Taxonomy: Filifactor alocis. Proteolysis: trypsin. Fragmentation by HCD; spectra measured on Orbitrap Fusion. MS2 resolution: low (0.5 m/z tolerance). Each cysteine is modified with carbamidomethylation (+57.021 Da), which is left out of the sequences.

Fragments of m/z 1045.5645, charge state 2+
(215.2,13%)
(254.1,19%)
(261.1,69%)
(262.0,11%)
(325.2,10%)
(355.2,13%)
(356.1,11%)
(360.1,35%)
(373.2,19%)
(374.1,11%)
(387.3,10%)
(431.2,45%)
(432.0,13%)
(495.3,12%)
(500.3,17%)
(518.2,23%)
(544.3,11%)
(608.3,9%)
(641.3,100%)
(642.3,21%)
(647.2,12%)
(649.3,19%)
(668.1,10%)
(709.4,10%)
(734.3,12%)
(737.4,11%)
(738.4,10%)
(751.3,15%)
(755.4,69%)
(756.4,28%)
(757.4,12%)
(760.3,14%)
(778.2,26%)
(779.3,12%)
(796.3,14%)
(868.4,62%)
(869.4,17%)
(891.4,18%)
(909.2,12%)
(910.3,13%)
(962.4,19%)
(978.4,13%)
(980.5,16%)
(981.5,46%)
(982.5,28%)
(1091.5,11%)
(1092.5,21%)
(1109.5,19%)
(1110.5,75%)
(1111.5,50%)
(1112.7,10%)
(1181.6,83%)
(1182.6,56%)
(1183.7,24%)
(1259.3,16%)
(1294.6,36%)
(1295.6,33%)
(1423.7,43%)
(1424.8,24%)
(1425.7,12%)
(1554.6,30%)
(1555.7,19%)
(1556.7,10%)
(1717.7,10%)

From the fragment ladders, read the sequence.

The precursor at m/z 1045.5645 with charge 2+ has a neutral mass of 2089.114 Da.

y ladder, read from the C-terminal end, beginning with water plus a proton (19.018):
y2 261.1: +242.1 = a gap, perhaps E + L/I, or K/Q + N
y3 360.1: +99.0 = V
y4 431.2: +71.1 = A
y5 544.3: +113.1 = L/I
y6 641.3: +97.0 = P
y7 755.4: +114.1 = N
y8 868.4: +113.0 = L/I
y9 981.5: +113.1 = L/I
y10 1110.5: +129.0 = E
y11 1181.6: +71.1 = A
y12 1294.6: +113.0 = L/I
y13 1423.7: +129.1 = E
y14 1554.6: +130.9 = M
y15 1717.7: +163.1 = Y
MH+ minus the last y ion: 372.4 = maybe W + W

b ladder, starting at 1.007 for a proton, read from the N-terminus:
b? 373.2: +372.2 = maybe W + W
b? 796.3: +423.1 = an unread stretch
b? 909.2: +112.9 = L/I
b? 980.5: +71.3 = A
b? 1109.5: +129.0 = E

These singly charged ions give only part of the sequence: {372.2}YMELAELLNPLAV{242.1}. Mass does not tell L from I, so L stands for either.

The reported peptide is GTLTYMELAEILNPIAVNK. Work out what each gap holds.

- GTLT: calculated 372.201, observed 372.2
- NK: calculated 242.138, observed 242.1
Total: 2089.113 Da calculated, 2089.114 Da from the precursor.

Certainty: confident
Matched peaks:
mz,ion
254.1,b3-H2O
261.1,y2
355.2,b4-H2O
360.1,y3
373.2,b4
431.2,y4
432.0,y4 isotope
518.2,b5-H2O
544.3,y5
641.3,y6
642.3,y6 isotope
649.3,b6-H2O
737.4,y7-H2O
755.4,y7
756.4,y7 isotope
778.2,b7-H2O
779.3,b7-H2O isotope
796.3,b7
868.4,y8
869.4,y8 isotope
891.4,b8-H2O
909.2,b8
962.4,b9-H2O
980.5,b9
981.5,y9
982.5,y9 isotope
1109.5,b10
1110.5,y10
1111.5,y10 isotope
1181.6,y11
1182.6,y11 isotope
1294.6,y12
1295.6,y12 isotope
1423.7,y13
1424.8,y13 isotope
1554.6,y14
1555.7,y14 isotope
1717.7,y15